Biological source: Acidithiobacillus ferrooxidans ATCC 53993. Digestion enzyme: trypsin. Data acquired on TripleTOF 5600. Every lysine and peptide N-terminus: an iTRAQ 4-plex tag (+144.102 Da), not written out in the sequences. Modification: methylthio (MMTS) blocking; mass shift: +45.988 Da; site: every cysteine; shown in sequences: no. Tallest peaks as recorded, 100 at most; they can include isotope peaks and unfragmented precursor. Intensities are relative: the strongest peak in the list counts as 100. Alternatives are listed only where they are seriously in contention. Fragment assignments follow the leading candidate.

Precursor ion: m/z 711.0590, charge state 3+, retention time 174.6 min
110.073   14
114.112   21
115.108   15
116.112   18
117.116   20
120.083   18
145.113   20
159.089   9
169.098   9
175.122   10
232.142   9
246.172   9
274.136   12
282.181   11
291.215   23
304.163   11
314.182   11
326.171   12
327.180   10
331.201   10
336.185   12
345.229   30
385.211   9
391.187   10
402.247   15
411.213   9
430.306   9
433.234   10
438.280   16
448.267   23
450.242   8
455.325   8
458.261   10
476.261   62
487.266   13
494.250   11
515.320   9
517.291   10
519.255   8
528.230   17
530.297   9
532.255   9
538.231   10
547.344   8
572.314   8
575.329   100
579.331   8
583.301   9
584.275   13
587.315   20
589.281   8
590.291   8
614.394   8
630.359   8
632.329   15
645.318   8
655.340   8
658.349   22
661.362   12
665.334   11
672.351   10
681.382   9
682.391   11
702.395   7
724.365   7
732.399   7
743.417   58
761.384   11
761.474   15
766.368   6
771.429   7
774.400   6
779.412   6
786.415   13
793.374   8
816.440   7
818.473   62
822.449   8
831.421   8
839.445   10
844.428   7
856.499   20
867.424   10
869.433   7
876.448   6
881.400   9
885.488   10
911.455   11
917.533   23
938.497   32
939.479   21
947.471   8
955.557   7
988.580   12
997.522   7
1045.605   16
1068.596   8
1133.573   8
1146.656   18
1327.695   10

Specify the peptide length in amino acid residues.
20 amino acid residues.

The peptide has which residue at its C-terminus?
Arginine (R)

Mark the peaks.
- 114.112: reporter ion
- 115.108: reporter ion
- 116.112: reporter ion
- 117.116: reporter ion
- 120.083: Imm-F
- 175.122: y1
- 232.142: b1
- 282.181: internal-PAL
- 304.163: internal-VGF
- 314.182: y3-NH3
- 331.201: y3
- 345.229: b2
- 385.211: y4-NH3
- 402.247: y4
- 448.267: a3
- 458.261: b3-H2O
- 476.261: b3
- 515.320: y5
- 575.329: b4
- 614.394: y6
- 743.417: b6
- 761.474: y7
- 818.473: y8
- 856.499: b7
- 885.488: y18-NH3^2
- 917.533: y9
- 988.580: y10
- 1045.605: y11
- 1068.596: b9-H2O
- 1146.656: y12

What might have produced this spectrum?
SLMVPALETGAVGFVIAGVR (prob. 0.99)

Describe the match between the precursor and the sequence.
The computed m/z is 711.0737; the error is therefore -20.7 ppm.

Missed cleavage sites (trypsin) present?
There are none.

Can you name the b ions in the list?
b1, b2, b3, b4, b6 and b7.